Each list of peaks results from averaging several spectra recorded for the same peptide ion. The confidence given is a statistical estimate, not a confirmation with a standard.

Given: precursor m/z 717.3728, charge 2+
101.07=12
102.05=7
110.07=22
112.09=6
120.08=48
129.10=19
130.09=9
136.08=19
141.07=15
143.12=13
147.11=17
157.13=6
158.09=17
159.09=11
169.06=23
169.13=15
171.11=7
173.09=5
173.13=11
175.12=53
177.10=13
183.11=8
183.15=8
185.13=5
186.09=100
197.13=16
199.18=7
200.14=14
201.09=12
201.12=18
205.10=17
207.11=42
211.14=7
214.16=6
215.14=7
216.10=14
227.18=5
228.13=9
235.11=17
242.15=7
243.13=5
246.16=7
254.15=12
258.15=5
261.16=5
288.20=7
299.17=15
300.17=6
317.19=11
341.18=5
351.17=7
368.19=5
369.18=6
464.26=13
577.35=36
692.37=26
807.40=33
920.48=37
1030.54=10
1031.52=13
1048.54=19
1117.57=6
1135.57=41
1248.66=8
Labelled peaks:
- y1 +R, 175.12
- y2 +A, 246.16
- y3 +A, 317.19
- y4 +F, 464.26
- y5 +L, 577.35
- y6 +D, 692.37
- y7 +D, 807.40
- y8 +L, 920.48
- y9 +Q, 1048.54
- y10 +S, 1135.57
- y11 +L, 1248.66
- b2 +AN, 186.09
- b3 +L, 299.17
- y3-NH3, 300.17
- y9-H2O, 1030.54
- y9-NH3, 1031.52
- b2-NH3, 169.06
- b4-H2O, 368.19
- b4-NH3, 369.18
- a2, 158.09
- internal LS-CO, 173.13
- internal LS-H2O, 183.11
- internal NL-CO, 200.14
- internal LS, 201.12
- internal QL-CO, 214.16
- internal SQ, 216.10
- internal NL, 228.13
- internal QL, 242.15
- internal LF, 261.16
- immonium Q, 101.07
- immonium R-NH3, 112.09
- immonium F, 120.08
What it could be: {"ANLSQLDDLFAAR": "99%"}
Mods: none; Molecular formula: C62H100N18O21; Intensity explained: 63%; Organism: Escherichia coli

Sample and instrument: Species: Escherichia coli. How were the ions fragmented? By HCD.